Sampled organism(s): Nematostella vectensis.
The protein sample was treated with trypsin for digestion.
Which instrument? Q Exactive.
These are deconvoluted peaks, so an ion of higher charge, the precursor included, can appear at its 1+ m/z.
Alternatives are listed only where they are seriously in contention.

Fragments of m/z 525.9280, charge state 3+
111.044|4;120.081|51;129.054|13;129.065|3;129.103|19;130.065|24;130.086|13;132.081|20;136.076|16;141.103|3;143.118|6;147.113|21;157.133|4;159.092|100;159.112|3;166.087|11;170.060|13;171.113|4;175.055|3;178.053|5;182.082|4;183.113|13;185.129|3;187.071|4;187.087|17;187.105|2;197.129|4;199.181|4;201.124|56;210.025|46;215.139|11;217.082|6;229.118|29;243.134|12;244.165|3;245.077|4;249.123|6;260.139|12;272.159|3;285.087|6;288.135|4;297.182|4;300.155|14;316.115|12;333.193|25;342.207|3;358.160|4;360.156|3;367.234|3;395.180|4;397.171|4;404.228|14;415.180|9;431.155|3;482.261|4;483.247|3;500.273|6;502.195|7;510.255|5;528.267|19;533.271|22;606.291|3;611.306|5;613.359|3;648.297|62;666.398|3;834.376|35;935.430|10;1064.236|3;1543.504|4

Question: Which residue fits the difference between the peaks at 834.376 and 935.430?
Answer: Subtraction gives 101.054, which matches the residue mass of threonine (T) (101.048).

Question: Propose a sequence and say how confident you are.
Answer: LDLEGLTWDEAWK
Conf.: 99%

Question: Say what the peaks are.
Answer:
m/z 147.11: y1 +K
m/z 333.19: y2 +W
m/z 404.23: y3 +A
m/z 533.27: y4 +E
m/z 648.30: y5 +D
m/z 834.38: y6 +W
m/z 935.43: y7 +T
m/z 229.12: b2 +LD
m/z 342.21: b3 +L
m/z 528.27: b5 +EG
m/z 129.10: y1-H2O
m/z 130.09: y1-NH3
m/z 510.26: b5-H2O
m/z 201.12: a2
m/z 500.27: a5
m/z 143.12: int. GL-CO
m/z 171.11: int. GL
m/z 187.07: int. EG
m/z 197.13: int. LT-H2O
m/z 215.14: int. LT
m/z 217.08: int. DE-CO
m/z 243.13: int. LE
m/z 245.08: int. DE
m/z 260.14: int. TW-CO
m/z 272.16: int. GLT
m/z 288.14: int. TW
m/z 300.16: int. LEG
m/z 316.12: int. DEA
m/z 358.16: int. DLE
m/z 415.18: int. DLEG
m/z 431.16: int. WDE
m/z 502.20: int. WDEA
m/z 159.09: imm W

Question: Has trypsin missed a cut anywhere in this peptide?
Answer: Zero missed sites.